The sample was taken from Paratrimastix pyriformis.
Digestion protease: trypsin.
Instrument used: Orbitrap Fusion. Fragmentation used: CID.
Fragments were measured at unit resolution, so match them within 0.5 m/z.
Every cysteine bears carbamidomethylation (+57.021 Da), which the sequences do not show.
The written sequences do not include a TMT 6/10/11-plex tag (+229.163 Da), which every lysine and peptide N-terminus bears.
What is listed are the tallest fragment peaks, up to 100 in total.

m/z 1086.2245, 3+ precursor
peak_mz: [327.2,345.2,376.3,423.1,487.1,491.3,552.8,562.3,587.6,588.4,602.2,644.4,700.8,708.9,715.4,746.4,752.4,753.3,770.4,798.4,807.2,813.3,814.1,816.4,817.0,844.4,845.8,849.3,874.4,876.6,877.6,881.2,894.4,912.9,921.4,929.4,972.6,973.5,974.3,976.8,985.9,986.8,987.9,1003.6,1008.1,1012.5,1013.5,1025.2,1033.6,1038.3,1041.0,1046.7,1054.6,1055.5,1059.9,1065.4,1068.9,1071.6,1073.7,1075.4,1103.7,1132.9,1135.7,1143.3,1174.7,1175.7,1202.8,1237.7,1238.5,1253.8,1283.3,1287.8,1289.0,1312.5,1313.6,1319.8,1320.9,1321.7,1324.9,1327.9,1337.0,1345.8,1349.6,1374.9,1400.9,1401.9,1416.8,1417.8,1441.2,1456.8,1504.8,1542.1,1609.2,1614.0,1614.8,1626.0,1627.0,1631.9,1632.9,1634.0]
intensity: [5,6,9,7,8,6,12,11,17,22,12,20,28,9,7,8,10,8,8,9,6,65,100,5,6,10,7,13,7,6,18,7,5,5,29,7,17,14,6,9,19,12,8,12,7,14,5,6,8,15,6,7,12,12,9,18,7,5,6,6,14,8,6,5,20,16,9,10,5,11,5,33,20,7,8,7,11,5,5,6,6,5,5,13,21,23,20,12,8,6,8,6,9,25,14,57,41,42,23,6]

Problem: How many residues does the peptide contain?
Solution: 25 residues in total.

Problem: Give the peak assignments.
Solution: {"y13²⁺": 813.3, "y13": 1626.0, "b12": 1631.9, "y13 isotope": 1627.0, "b9": 1287.8, "y15²⁺": 921.4, "b12-H2O": 1614.0, "b12 isotope": 1632.9, "y11 isotope": 1401.9, "y11": 1400.9, "b8": 1174.7, "b9 isotope": 1289.0, "b10": 1416.8, "b3": 644.4, "y16²⁺": 985.9, "y14²⁺": 877.6, "b6": 972.6, "b8 isotope": 1175.7, "b7": 1103.7, "b12-H2O isotope": 1614.8, "b23-H2O²⁺": 1374.9, "y7": 1003.6, "b10 isotope": 1417.8, "y9²⁺": 602.2, "b17-H2O²⁺": 1054.6, "y9": 1202.8, "y1": 376.3, "y16-H2O²⁺": 976.8, "b1": 345.2, "y2": 491.3, "y24²⁺": 1456.8, "y19²⁺": 1143.3}

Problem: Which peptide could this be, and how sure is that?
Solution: DWLAEQMAIESQPQPTAQEQLAADK (confidence 99%)